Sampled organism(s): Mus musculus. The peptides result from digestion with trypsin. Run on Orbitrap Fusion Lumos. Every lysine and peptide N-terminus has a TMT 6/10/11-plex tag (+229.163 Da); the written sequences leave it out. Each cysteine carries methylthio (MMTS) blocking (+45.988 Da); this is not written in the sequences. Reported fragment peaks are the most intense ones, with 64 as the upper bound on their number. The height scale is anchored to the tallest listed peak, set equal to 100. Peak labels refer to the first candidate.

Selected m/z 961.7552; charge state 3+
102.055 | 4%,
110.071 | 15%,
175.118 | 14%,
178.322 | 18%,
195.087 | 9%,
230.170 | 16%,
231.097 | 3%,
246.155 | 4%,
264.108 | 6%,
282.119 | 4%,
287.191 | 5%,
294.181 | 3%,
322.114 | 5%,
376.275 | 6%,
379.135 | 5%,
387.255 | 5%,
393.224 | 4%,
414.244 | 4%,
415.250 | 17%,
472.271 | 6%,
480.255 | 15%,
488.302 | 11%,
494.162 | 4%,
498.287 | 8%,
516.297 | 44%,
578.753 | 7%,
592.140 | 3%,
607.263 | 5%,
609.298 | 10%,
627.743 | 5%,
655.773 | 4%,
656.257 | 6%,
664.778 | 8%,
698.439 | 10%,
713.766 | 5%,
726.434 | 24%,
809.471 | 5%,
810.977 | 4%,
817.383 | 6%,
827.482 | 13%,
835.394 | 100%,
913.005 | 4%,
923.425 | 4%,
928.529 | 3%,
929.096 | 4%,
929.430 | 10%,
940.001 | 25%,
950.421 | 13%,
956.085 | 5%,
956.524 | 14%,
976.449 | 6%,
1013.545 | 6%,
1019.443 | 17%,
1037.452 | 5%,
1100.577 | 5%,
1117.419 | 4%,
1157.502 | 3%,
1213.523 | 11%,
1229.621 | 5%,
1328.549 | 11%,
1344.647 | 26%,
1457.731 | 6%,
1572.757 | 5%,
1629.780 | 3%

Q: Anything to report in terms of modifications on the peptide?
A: Yes (phosphorylation on S16).

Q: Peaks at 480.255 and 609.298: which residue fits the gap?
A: A gap of 129.043 fits glutamate (E), residue mass 129.043.

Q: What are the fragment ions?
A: 175.118 y1 +R, 246.155 y2 +A, 393.224 y3 +F, 480.255 y4 +S, 609.298 y5 +E, 835.394 y7 +PE, 950.421 y8 +D, 1117.419 y9 +S(ph), 627.743 y10 2+ +H, 656.257 y11 2+ +G, 713.766 y12 2+ +D, 287.191 b1 +G, 415.250 b2 +Q, 516.297 b3 +T, 726.434 b5 +PL, 827.482 b6 +T, 956.524 b7 +E, 1013.545 b8 +G, 1100.577 b9 +S, 1229.621 b10 +E, 1344.647 b11 +D, 1457.731 b12 +L, 1572.757 b13 +D, 1629.780 b14 +G, 817.383 y7-H2O, 1019.443 y9-H3PO4, 578.753 y10-H3PO4 2+, 1213.523 y11-H3PO4, 607.263 y11-H3PO4 2+, 1328.549 y12-H3PO4, 664.778 y12-H3PO4 2+, 498.287 b3-H2O, 809.471 b6-H2O, 387.255 a2, 488.302 a3, 698.439 a5, 928.529 a7, 929.096 prec-H3PO4 3+, 956.085 prec-NH3 3+, 195.087 GH internal, 231.097 TE internal, 102.055 imm. E, 110.071 imm. H, 230.170 intact tag, 929.430 prec-H3PO4 3+ M+1

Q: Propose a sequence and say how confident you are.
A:
* GQTPLTEGSEDLDGHS(ph)DPEESFAR (0.99)

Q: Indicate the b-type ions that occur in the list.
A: b1, b2, b3, b5, b6, b7, b8, b9, b10, b11, b12, b13 and b14.

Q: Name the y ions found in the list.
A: y1, y2, y3, y4, y5, y7, y8, y9, y10, y11 and y12.

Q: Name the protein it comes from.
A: Reticulophagy regulator 3 (Retreg3, Q9CQV4), residues 305 to 328.